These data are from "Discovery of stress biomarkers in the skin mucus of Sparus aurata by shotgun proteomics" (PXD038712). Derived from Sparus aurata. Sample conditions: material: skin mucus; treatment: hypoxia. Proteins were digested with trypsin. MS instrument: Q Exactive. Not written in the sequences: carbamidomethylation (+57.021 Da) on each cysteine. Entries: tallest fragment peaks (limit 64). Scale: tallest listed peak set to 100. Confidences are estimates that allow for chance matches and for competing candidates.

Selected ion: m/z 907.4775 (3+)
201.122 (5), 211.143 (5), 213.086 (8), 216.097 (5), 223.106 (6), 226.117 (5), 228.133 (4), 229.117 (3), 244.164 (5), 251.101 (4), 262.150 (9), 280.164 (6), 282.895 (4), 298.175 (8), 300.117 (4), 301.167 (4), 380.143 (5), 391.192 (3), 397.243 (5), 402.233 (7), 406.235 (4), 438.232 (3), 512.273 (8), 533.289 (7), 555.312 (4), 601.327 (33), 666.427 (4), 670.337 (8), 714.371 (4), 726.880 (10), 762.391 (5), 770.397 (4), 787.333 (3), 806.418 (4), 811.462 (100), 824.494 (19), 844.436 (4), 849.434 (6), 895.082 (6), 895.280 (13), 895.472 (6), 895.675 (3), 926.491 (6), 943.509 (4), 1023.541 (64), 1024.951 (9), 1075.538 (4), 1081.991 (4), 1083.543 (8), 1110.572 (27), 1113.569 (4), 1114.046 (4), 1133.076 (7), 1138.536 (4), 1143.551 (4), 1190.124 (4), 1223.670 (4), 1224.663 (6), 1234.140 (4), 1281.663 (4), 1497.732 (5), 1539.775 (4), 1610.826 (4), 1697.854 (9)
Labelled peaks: 201.122 internal SL, 211.143 internal PL, 213.086 internal PD, 216.097 internal SQ, 228.133 a3, 262.150 y2, 280.164 internal PSL-H2O, 298.175 internal PSL, 300.117 internal SPD, 301.167 y5^2+, 391.192 y3, 397.243 internal PSLV, 406.235 y7^2+, 438.232 b5-H2O, 512.273 y9^2+, 555.312 b6, 601.327 y5, 666.427 internal PSLVLR, 811.462 y7, 824.494 b8, 849.434 b16^2+, 926.491 y8, 1023.541 y9, 1083.543 y19^2+, 1110.572 y10, 1133.076 y20^2+, 1223.670 b12, 1281.663 y23^2+, 1497.732 b14, 1610.826 b15, 1697.854 b16
Possible sequences: {"ASPSLVLRPSQSCNLSPDPLPIESR": "fairly high"}
Modified residues: only the fixed ones; Calculated monoisotopic mass: 2719.3963 Da; Explained intensity: 69%; Bonds covered: 13 of 24; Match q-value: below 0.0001; Source protein: Si:ch73-173p19.1 (si:ch73-173p19.1, A0A671YFL1); Organism: Sparus aurata; Order not fixed by the main ion series: A1-S2, P3-L5, L7-R8, P9-S12, C13-N14, P19-L20, P21-I22, S24-R25